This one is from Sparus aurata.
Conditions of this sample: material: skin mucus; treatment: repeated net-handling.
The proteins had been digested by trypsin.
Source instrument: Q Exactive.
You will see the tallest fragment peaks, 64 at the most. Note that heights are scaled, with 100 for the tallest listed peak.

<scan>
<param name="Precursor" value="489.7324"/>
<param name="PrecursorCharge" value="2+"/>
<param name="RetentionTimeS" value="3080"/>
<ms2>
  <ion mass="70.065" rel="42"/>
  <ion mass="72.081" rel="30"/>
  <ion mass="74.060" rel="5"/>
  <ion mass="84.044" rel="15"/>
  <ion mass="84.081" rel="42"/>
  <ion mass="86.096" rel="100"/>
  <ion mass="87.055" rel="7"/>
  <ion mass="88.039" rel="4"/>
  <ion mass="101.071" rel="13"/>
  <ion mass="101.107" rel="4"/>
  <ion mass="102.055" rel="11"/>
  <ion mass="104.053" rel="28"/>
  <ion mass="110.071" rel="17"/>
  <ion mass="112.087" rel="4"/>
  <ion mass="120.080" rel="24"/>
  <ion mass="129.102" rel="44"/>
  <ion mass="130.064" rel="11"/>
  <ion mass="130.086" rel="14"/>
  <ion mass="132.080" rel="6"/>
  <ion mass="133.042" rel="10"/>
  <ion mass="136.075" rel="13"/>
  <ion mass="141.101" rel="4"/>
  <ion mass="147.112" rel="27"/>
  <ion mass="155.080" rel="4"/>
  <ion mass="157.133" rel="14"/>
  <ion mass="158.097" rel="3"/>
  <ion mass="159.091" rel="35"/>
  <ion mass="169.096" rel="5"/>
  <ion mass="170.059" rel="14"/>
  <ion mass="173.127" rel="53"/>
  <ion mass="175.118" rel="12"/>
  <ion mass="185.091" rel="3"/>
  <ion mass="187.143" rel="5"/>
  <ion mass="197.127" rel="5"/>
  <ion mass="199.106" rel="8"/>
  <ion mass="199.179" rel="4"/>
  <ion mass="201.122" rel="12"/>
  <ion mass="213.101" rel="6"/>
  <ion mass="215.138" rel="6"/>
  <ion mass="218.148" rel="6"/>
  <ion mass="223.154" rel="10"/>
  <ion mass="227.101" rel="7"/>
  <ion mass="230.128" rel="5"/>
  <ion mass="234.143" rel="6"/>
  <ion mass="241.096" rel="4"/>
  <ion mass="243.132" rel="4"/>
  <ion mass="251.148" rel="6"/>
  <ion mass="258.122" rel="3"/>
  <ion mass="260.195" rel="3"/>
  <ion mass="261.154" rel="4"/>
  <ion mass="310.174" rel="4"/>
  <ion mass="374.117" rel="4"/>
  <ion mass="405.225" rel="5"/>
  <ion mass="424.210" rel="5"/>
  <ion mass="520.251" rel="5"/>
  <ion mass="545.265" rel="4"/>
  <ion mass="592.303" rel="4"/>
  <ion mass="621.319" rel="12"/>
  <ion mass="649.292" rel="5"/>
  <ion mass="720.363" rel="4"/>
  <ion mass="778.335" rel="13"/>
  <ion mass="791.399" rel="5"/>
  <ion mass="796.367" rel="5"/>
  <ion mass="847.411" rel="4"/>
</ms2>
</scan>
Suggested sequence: SLEEDVMR 0.98
PTMs: none
Formula: C39H67N11O16S
Precursor error: +1.5 ppm
Matched intensity: 37%
Source protein: Desmoplakin b (LOC115591463, A0A671W820)
Position in protein: 1090-1097
Organism: Sparus aurata
Observed mass: 977.450 Da
Labelled peaks: V immonium = 72.081 | E-H2O immonium = 84.044 | L/I immonium = 86.096 | D immonium = 88.039 | E immonium = 102.055 | M immonium = 104.053 | R-NH3 immonium = 112.087 | a2 = 173.127 | y1 = 175.118 | b2 = 201.122 | EED internal = 374.117 | y3 = 405.225 | y4 = 520.251 | y5 = 649.292 | y6 = 778.335